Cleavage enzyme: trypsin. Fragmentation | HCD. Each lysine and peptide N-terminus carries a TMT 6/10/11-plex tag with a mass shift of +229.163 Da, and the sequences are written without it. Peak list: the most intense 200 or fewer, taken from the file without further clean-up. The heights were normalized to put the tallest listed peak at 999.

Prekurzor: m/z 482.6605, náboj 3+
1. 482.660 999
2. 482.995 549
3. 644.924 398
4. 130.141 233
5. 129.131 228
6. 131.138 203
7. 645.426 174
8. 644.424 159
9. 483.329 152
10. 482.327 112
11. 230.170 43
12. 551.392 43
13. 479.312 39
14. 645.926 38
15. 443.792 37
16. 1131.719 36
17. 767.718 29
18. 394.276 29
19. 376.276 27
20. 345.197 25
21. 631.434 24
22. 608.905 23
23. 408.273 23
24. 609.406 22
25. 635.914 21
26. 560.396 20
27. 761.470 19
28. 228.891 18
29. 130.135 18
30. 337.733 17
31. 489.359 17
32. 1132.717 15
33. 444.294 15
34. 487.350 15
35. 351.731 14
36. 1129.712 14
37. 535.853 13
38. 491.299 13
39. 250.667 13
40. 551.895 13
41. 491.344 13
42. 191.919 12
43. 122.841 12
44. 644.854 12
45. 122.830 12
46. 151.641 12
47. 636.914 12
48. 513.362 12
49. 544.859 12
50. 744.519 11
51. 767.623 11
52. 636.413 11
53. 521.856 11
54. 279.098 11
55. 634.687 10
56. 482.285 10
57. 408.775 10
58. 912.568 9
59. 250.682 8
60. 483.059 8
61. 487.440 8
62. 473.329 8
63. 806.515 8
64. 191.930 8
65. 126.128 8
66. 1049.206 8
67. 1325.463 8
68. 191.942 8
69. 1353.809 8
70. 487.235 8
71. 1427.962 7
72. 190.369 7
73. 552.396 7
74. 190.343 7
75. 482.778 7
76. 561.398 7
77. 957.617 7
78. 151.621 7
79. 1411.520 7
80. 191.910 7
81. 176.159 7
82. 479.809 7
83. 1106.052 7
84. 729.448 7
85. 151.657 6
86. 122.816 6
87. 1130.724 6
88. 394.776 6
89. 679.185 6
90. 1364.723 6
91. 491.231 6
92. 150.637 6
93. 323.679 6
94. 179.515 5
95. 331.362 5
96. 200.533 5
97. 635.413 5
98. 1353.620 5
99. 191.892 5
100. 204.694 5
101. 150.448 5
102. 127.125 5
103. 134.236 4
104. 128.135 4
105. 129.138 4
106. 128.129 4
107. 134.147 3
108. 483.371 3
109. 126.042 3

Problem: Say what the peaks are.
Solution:
ion	m/z
tag reporter	126.128
tag reporter	127.125
tag reporter	128.129
tag reporter	128.135
tag reporter	129.131
tag reporter	129.138
tag reporter	130.135
tag reporter	130.141
tag reporter	131.138
cleaved tag	230.170
b1+	345.197
b2++	351.731
y1+	376.276
b3++	408.273
b3++ isotope	408.775
b4++	443.792
b4++ isotope	444.294
b5++	479.312
b5++ isotope	479.809
parent+++	482.660
parent+++ isotope	482.995
parent+++ 2nd isotope	483.329
y2+	489.359
b6++	535.853
y6++	551.392
y6++ isotope	551.895
y6++ 2nd isotope	552.396
y3+	560.396
y3+ isotope	561.398
y4+	631.434
y5+	744.519
b5+	957.617

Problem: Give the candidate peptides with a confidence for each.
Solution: DKLAALK (confidence 99%)

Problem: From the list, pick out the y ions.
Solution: y1, y2, y3, y4, y5 and y6.